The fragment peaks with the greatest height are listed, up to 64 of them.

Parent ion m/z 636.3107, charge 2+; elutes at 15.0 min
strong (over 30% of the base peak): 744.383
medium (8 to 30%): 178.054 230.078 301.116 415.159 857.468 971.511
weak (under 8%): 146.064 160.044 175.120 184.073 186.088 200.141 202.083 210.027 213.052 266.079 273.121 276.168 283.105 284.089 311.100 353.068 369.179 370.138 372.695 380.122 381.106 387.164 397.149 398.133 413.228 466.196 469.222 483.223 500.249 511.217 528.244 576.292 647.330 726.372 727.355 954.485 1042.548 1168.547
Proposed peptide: NDANIPAYHTR, 99%
Modified residues: none | Formula: C54H82N18O18 | Calculated mass: 1270.6054 Da | Backbone bonds with an ion: 9 of 10 | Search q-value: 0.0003 | From protein: Glutamate-1-semialdehyde 2,1-aminomutase (hemL, Q1Q3G1) | Position in protein: 369-379 | Protein's organism: Kuenenia stuttgartiensis | Residues whose order the peaks leave open: N1-D2
What each peak is:
175.12  y1
276.17  y2
413.23  y3
576.29  y4
647.33  y5
744.38  y6
372.70  y6 2+
857.47  y7
971.51  y8
1042.55  y9
230.08  b2
301.12  b3
415.16  b4
528.24  b5
726.37  y6-H2O
727.36  y6-NH3
954.49  y8-NH3
213.05  b2-NH3
283.11  b3-H2O
284.09  b3-NH3
397.15  b4-H2O
398.13  b4-NH3
511.22  b5-NH3
202.08  a2
273.12  a3
387.16  a4
500.25  a5
186.09  internal AN
469.22  internal PAYH

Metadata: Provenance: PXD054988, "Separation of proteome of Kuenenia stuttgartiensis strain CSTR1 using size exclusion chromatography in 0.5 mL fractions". Species of origin: Candidatus Kuenenia stuttgartensis. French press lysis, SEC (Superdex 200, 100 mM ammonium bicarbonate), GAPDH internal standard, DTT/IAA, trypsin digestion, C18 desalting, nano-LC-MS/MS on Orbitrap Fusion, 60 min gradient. Experimental condition: run type: fraction series; strain: CSTR1; material: cell extract; extract: size exclusion fraction F17 (0.5 mL); fraction: F17. Enzyme: trypsin. Mass spectrometer Orbitrap Fusion, fragmentation HCD.